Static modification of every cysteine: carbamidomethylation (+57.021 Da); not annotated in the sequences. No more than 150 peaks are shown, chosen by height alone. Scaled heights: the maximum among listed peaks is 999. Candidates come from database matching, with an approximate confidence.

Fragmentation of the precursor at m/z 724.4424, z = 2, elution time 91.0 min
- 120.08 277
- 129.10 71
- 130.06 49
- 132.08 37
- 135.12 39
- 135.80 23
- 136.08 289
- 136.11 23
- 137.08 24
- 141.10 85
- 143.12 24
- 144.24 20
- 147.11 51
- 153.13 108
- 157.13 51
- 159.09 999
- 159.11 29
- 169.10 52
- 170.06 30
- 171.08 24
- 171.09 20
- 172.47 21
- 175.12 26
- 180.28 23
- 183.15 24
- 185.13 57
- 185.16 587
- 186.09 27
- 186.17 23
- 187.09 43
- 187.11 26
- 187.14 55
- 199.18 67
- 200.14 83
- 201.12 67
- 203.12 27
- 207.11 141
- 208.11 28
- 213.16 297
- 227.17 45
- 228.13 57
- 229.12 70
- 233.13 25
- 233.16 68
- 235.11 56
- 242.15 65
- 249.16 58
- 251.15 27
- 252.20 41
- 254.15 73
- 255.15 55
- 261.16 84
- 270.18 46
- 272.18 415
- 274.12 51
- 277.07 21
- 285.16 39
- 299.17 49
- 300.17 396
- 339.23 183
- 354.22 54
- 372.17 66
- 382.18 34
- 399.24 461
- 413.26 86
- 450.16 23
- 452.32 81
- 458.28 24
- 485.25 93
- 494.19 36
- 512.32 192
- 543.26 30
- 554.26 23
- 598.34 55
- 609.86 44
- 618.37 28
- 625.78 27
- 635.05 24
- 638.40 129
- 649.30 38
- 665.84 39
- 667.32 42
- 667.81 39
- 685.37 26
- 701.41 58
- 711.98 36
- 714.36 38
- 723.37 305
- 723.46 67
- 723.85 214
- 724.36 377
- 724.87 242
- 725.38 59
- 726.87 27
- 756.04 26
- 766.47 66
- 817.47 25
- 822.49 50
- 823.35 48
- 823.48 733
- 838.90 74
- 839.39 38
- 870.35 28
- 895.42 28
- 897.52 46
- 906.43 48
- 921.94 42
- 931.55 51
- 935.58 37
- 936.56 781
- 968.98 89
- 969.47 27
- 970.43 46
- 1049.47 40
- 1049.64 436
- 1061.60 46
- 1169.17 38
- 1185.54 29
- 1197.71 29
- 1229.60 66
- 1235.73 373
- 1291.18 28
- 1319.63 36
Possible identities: {"VIWLIGQWISVK(+6)": "almost certain, 99%"}
Mods: a heavy SILAC label on K12
Calculated monoisotopic mass: 1446.8694 Da
Mass error: +0.6 ppm
Intensity explained: 56%
Backbone bonds with an ion: 9 of 11
Protein: Importin-11 (IPO11, Q9UI26)
Precursor neutral mass: 1446.870 Da
Peak annotations:
ion	m/z
y1-H2O	135.12
y1-NH3	136.11
y1	153.13
immonium W	159.09
internal-SV-CO	159.11
internal-SV-H2O	169.10
a2	185.16
internal-GQ	186.09
a2 13C	186.17
internal-SV	187.11
internal-LI-CO	199.18
internal-IS	201.12
b2	213.16
internal-LI	227.17
y2	252.20
internal-IW-CO	272.18
internal-IGQ	299.17
internal-IW	300.17
y3	339.23
internal-GQW	372.17
b3	399.24
internal-IWL	413.26
y4	452.32
internal-IGQW	485.25
b4	512.32
y10++	618.37
y5	638.40
y7	823.48
y8	936.56
y9	1049.64
y10	1235.73

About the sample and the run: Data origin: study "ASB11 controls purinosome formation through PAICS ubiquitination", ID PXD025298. The origin of the sample is Homo sapiens. Sample details: material: kidney cells; treatment: proteasome inhibitor MG132; dose: 1 mM; time: 16 hours; medium: SILAC DMEM with 10% dialyzed fetal bovine serum; extract: K-ε-GG ubiquitin remnant peptide enrichment; method: SILAC (heavy Arg10/Lys6 vs light), Orbitrap Elite; silac mix: ASB11 overexpression (heavy) vs empty vector (light). Proteins were proteolysed with trypsin. Fragmentation = HCD.